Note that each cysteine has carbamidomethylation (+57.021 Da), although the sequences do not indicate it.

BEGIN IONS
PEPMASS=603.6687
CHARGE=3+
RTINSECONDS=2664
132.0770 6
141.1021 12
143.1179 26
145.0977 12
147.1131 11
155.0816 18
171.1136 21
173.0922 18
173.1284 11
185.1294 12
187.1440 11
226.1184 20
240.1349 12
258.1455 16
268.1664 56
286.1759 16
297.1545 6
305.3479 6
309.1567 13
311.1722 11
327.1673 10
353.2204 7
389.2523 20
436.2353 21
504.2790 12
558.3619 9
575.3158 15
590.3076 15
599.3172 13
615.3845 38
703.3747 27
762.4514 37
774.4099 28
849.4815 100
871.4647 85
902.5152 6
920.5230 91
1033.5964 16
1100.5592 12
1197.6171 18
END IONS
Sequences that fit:
1. AVSIGLAPGATPAQADLTR	near certain, 99%
Modifications: none | Chemical formula: C78H133N23O26 | Precursor mass error: +2.8 ppm | Backbone bonds with an ion: 10 of 18 | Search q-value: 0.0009 | Precursor neutral mass: 1807.984 Da | Residues the ladder does not order: A1-V2, I4-A7, G9-T11, L17-R19
Annotation: 143.1179 = a2; 145.0977 = AT-CO internal; 155.0816 = PG internal; 171.1136 = b2; 173.0922 = AT internal; 185.1294 = LA internal; 226.1184 = APG internal; 240.1349 = b3-H2O; 258.1455 = b3; 297.1545 = PAQ internal; 327.1673 = PGAT internal; 353.2204 = b4-H2O; 389.2523 = y3; 436.2353 = y8++; 504.2790 = y4; 575.3158 = y5; 590.3076 = y12-H2O++; 599.3172 = y12++; 703.3747 = y6; 774.4099 = y7; 871.4647 = y8; 920.5230 = b11-H2O; 1100.5592 = y11; 1197.6171 = y12

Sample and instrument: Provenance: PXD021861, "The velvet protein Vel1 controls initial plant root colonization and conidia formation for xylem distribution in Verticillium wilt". Material from Verticillium dahliae JR2 was analysed. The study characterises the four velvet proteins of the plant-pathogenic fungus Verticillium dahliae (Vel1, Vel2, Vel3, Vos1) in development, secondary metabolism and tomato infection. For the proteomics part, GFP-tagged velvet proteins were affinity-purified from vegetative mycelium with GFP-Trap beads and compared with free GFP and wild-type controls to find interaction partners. The sample: strain: JR2; material: vegetative mycelium; medium: potato dextrose medium; time: 72 h growth; extract: GFP-Trap affinity pull-down eluate. The peptides come from proteins digested with trypsin. MS/MS on Q Exactive HF, fragmentation by HCD.